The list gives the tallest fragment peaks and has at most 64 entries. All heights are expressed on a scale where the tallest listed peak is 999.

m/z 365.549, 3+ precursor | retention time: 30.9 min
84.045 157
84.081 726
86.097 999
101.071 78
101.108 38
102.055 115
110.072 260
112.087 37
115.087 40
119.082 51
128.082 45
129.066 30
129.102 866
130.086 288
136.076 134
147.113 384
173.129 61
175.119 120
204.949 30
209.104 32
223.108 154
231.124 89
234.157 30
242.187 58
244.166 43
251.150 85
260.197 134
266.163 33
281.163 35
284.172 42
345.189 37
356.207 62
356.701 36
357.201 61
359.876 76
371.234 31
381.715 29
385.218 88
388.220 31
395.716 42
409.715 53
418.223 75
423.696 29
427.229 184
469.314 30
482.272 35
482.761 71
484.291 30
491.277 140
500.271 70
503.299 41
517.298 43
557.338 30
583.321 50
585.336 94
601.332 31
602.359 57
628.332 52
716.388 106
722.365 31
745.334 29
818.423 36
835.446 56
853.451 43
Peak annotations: 84.045 (immonium E-H2O), 84.081 (immonium K-NH3), 86.097 (immonium L/I), 101.071 (immonium Q), 101.108 (immonium K), 102.055 (immonium E), 110.072 (immonium H), 129.102 (y1-H2O), 130.086 (y1-NH3), 147.113 (y1), 209.104 (internal-HA), 242.187 (b2), 260.197 (y2), 266.163 (internal-KH), 281.163 (b5-NH3(2+)), 345.189 (b6-NH3(2+)), 359.876 (precursor-NH3(3+)), 409.715 (b7-NH3(2+)), 418.223 (b7(2+)), 427.229 (y7(2+)), 482.272 (y8-H2O(2+)), 482.761 (y8-NH3(2+)), 491.277 (y8(2+)), 500.271 (y4-NH3), 517.298 (y4), 628.332 (y5-NH3), 716.388 (y6), 835.446 (b7), 853.451 (y7)
Best hit: LKHAQQELK
Match probability: 99%
Mods: none
Formula: C48H83N15O14
Theoretical neutral mass: 1093.6244 Da
Cleavages seen: 6 of 8
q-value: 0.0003
Measured neutral mass: 1093.625 Da

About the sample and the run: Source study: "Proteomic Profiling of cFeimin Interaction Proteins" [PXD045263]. Organism: Homo sapiens. Sample details: strain: HSkMC; material: skeletal muscle cells; genotype: overexpression of Flag-tagged cFeimin; treatment: adenoviral infection; bait Flag-cFeimin; time: 48 h differentiation; extract: anti-Flag (DYKDDDK) agarose pull-down; fraction: gel region 75-150 kDa. The digesting enzyme was trypsin. Fragmentation: HCD; instrument: Orbitrap Fusion.